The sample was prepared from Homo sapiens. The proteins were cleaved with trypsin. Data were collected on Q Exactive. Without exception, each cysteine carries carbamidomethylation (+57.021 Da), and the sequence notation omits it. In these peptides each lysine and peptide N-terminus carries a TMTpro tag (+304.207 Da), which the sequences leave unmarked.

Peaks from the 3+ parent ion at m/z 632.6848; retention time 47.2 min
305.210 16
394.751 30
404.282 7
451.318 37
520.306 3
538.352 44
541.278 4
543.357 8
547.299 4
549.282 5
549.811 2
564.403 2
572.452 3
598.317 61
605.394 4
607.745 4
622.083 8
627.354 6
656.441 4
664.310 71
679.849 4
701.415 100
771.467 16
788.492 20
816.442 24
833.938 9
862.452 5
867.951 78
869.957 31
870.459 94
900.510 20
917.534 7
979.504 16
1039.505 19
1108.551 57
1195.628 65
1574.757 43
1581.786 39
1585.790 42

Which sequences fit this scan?
VRIDEYDYSK
Confidence: almost certain, 99%

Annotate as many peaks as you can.
394.751 b4(2+), 404.282 b1, 451.318 y1, 538.352 y2, 543.357 b2-NH3, 598.317 b7(2+), 656.441 b3-NH3, 679.849 b8(2+), 701.415 y3, 771.467 b4-NH3, 788.492 b4, 816.442 y4, 900.510 b5-NH3, 917.534 b5, 979.504 y5, 1108.551 y6, 1195.628 b7

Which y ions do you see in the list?
y1, y2, y3, y4, y5 and y6.

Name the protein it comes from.
Succinate dehydrogenase [ubiquinone] flavoprotein subunit, mitochondrial (SDHA, P31040), residues 599 to 608.

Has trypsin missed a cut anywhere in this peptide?
1 left uncut: after R2.